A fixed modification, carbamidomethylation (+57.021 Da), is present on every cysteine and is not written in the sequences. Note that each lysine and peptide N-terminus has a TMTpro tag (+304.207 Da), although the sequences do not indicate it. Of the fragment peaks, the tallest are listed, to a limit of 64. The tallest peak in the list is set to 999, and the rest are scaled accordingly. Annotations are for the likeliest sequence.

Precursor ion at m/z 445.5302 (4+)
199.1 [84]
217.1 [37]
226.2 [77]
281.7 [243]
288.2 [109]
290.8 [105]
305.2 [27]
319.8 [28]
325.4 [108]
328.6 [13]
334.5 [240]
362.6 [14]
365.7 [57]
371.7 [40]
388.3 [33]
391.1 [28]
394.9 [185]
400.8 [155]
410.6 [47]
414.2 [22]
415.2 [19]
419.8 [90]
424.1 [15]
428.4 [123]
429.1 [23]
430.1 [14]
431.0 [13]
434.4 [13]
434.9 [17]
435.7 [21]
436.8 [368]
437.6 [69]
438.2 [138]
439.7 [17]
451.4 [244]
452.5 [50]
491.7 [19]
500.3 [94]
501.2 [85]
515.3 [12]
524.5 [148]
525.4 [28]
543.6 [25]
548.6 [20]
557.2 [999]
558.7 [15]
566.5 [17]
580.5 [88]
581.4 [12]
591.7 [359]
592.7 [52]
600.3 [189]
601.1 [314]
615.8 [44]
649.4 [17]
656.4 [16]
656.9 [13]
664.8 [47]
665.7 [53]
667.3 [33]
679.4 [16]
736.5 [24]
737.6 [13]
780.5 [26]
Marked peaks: 226.2 -> y1^2; 290.8 -> y2^2; 334.5 -> y3^2; 451.4 -> y1; 452.5 -> y1 M+1; 500.3 -> b6^2; 557.2 -> b7^2; 580.5 -> y2; 581.4 -> y2 M+1; 591.7 -> b8-18^2; 600.3 -> b8^2; 664.8 -> b9^2; 667.3 -> y3; 780.5 -> y4
Peptide matches:
#1 LNRPLTLSEK: 0.90
PTMs: only the fixed ones
Molecular formula: C67[13C]14H141N17[15N]4O22
Error: +0.3 ppm
Share of listed intensity explained: 45%
Bond coverage: 4 of 9
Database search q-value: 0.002
From protein: Aconitate hydratase, mitochondrial (Aco2, Q99KI0)
Taxon: Mus musculus
Order not fixed by the main ion series: L1-T6

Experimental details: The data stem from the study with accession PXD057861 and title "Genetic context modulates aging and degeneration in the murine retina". Organism(s): Mus musculus. Sample details: material: retina; mixed conditions: nine mouse strains at 4, 12 and 18 months, both sexes, plus pooled carrier channel. The proteins were cleaved with trypsin. Mass spectrometer: Orbitrap Eclipse. Fragmentation method: CID. MS2 resolution: low (0.5 m/z tolerance).